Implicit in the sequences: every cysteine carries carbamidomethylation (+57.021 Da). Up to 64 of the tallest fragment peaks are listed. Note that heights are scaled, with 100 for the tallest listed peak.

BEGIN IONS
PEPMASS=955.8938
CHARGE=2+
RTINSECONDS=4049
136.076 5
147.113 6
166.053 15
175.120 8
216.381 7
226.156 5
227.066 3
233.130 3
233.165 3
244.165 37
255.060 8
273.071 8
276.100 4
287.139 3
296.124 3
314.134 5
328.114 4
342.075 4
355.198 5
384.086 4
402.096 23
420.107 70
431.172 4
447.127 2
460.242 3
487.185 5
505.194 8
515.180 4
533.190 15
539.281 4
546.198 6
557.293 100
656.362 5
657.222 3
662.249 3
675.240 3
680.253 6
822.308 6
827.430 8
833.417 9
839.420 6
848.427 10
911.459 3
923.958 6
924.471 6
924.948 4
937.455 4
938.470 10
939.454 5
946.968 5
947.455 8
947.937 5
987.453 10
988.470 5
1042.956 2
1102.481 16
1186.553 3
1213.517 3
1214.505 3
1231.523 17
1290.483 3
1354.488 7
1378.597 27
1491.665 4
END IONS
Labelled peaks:
- y(1), 147.113
- y(2)-H2O, 226.156
- y(2), 244.165
- b(2)-H2O, 255.060
- b(2), 273.071
- PSE-H2O internal, 296.124
- PSE internal, 314.134
- y(3)-H2O, 355.198
- b(3)-H2O, 402.096
- b(3), 420.107
- CGNV internal, 431.172
- DCGN internal, 447.127
- y(4), 460.242
- a(4), 505.194
- b(4)-H2O, 515.180
- b(4), 533.190
- y(5)-H2O, 539.281
- y(5), 557.293
- y(6), 656.362
- b(5)-H2O, 662.249
- b(5), 680.253
- y(8), 827.430
- y(9), 987.453
- y(10), 1102.481
- y(11)-H2O, 1213.517
- y(11)-NH3, 1214.505
- y(11), 1231.523
- b(11), 1354.488
- y(12), 1378.597
- y(13), 1491.665
Peptide candidates:
  [+42.0106]-DDM[+15.9949]IFEDCGNVPSEPK | fair, 70%
Neutral mass: 1909.773 Da

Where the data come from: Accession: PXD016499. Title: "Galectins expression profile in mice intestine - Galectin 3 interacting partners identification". Origin (species): Mus musculus. Proteolysis: trypsin. Acquired with HCD fragmentation.